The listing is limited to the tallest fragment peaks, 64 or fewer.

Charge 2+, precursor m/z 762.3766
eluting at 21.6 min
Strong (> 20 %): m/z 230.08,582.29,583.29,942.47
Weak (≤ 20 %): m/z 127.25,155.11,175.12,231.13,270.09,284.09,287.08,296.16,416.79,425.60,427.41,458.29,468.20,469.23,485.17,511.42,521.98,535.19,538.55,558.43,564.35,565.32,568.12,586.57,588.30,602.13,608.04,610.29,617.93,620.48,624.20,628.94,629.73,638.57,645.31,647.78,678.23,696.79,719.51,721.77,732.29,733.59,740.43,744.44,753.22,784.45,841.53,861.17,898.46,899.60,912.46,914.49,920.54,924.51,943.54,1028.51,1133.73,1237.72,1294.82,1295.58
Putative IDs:
- ATERQPTGTPPTGPN (prob. 99%)
Chemical formula: C63H102N20O24 | Mass error: +0.7 ppm | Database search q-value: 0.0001 | Precursor neutral mass: 1522.739 Da
Labelled peaks: y2 = 230.08; y3 = 287.08; y5 = 485.17; y6 = 582.29; y8 = 740.43; b4 = 458.29; b7 = 784.45; b9 = 942.47; b12 = 1237.72; b13 = 1294.82; y3-NH3 = 270.09; y5-NH3 = 468.20; y6-H2O = 564.35; y6-NH3 = 565.32; y10-H2O = 920.54; b2-H2O = 155.11; b3-H2O = 284.09; b9-H2O = 924.51; b10-H2O^2 = 511.42; a5 = 558.43; a9 = 914.49; y6 iso1 = 583.29; b9 iso1 = 943.54

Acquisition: The origin of the sample is Methylorubrum extorquens PA1. The proteins were cleaved with trypsin. Instrument = Orbitrap Fusion; fragmentation = HCD. The fragment scans are low resolution (about ±0.5 m/z).